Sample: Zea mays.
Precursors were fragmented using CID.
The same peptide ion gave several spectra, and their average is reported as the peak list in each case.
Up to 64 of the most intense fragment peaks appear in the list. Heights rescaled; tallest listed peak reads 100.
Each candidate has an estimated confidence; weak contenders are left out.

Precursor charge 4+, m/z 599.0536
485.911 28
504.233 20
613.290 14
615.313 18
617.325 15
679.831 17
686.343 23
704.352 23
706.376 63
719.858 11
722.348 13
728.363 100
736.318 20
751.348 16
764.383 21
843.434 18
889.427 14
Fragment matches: 706.376 -> y(6) | 843.434 -> y(7) | 615.313 -> y(10)++ | 679.831 -> y(11)++ | 728.363 -> y(12)++ | 485.911 -> y(12)+++ | 504.233 -> b(4) | 617.325 -> b(5) | 704.352 -> b(6) | 719.858 -> y(12)-NH3++ | 686.343 -> b(6)-H2O | 613.290 -> int(PESWL)
Best candidate: LENFLSYAPESWLHPPHDIK, probability 0.90
Backbone bonds with an ion: 8 of 19